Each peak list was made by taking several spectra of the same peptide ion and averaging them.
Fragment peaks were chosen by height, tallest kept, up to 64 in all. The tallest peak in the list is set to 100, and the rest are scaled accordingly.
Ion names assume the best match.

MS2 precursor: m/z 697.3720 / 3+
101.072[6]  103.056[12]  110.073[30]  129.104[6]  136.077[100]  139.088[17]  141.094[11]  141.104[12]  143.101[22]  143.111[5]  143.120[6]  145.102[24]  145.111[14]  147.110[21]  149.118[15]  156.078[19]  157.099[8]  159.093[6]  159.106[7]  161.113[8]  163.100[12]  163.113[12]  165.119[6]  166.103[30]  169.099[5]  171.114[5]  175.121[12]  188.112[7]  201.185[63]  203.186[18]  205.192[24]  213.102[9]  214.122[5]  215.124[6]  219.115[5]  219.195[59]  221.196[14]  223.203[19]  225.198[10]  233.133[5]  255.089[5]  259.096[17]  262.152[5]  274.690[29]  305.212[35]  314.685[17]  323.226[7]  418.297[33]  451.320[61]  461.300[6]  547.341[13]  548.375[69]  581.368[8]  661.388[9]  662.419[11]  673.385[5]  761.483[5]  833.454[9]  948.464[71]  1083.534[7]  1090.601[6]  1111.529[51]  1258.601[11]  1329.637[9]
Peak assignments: 451.320 is y1, 548.375 is y2, 274.690 is y2 2+, 662.419 is y3, 761.483 is y4, 418.297 is b1, 547.341 is b2, 661.388 is b3, 948.464 is b6, 1111.529 is b7, 1258.601 is b8, 1329.637 is b9, 1083.534 is a7, 143.120 is internal AV-CO, 171.114 is internal AV, 214.122 is internal VN, 219.115 is internal FA, 136.077 is imm Y, 305.212 is tag ion
Leading candidate: [+304.2054]-LENGDDYFAVNPK[+304.2054]
Certainty: almost certain, 99%
Molecular formula: C80[13C]14H144N22[15N]2O29
Calculated monoisotopic mass: 2089.0941 Da
Bond coverage: 10 of 12
From protein: Glutathione S-transferase GstA (gstA, P0A9D2)
Position in protein: 37-49

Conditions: The sample originates from Escherichia coli. Precursor fragmentation: HCD.